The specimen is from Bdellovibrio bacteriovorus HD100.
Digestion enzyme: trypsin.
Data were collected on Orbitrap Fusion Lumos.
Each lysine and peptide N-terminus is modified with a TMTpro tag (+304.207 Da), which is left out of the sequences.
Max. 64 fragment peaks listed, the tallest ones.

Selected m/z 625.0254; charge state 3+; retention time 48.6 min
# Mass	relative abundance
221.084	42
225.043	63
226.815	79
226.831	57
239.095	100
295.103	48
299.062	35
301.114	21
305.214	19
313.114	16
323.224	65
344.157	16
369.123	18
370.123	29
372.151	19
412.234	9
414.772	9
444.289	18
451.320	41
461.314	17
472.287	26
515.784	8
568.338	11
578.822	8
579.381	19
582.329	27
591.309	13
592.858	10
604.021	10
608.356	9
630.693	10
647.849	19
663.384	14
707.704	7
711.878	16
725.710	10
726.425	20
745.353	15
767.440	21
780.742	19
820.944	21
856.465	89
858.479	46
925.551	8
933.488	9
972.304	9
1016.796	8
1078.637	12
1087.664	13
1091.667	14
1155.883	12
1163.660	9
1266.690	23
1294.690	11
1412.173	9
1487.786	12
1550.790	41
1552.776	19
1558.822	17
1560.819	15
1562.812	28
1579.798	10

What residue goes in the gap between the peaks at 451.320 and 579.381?
With a residue mass of 128.059, glutamine (Q) matches the gap of 128.061.

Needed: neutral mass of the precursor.
Multiplying (m/z − 1.00728) by 3 gives a neutral mass of 1872.054 Da.

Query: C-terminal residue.
Lysine (K).

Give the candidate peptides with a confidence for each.
RPGQISYGMQK
Probability correct: 0.99

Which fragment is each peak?
y1 at 451.320 | y2 at 579.381 | y4 at 767.440 | b1 at 461.314 | b6 2+ at 472.287 | b8 at 1163.660 | b8 2+ at 582.329 | b9 at 1294.690 | b9 2+ at 647.849 | b10 2+ at 711.878 | b4-NH3 at 726.425 | b6-H2O at 925.551 | a9 at 1266.690 | cleaved tag at 305.214